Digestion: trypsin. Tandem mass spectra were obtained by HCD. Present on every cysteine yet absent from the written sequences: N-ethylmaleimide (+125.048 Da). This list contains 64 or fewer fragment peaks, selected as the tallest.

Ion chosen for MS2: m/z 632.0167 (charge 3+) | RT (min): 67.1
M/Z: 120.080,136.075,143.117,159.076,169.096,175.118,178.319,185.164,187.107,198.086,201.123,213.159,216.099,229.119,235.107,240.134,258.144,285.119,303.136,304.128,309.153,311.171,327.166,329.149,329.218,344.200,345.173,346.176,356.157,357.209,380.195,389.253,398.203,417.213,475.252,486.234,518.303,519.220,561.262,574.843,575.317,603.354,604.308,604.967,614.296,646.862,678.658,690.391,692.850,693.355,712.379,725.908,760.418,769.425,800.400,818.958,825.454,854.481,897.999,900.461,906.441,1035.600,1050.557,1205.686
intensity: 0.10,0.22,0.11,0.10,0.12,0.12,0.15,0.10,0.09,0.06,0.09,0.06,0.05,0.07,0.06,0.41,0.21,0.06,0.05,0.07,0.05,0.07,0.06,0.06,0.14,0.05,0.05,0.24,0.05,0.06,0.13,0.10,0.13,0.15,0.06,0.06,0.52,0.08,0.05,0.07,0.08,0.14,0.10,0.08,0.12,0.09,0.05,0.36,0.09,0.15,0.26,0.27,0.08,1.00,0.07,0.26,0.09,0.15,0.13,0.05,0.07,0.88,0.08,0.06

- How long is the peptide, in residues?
  The peptide is 19 residues long.

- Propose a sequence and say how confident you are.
  VSAVSASSGLPLLHADTLR - 0.99

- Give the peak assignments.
  159.076 internal SA, 169.096 b2-H2O, 175.118 y1, 187.107 b2, 240.134 b3-H2O, 258.144 b3, 329.218 a4, 357.209 b4, 389.253 y3, 518.303 y9^2, 574.843 y10^2, 575.317 y5, 603.354 y11^2, 646.862 y12^2, 690.391 y13^2, 712.379 y6, 725.908 y14^2, 760.418 y15-H2O^2, 769.425 y15^2, 818.958 y16^2, 825.454 y7, 854.481 y17^2, 897.999 y18^2, 1035.600 y9, 1205.686 y11

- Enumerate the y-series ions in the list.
  y1, y3, y5, y6, y7, y9, y10, y11, y12, y13, y14, y15, y16, y17 and y18.

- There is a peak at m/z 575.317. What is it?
  m/z 575.317 is y5: the last 5 residues (ADTLR), charge 1+.

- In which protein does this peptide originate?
  Sister chromatid cohesion protein (FGENESH: predicted gene_14.261, A0A0K3CQW4, Rhodotorula toruloides), residues 479 to 497; it is shared, with other genes numbering 1.

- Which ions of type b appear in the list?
  b2, b3 and b4.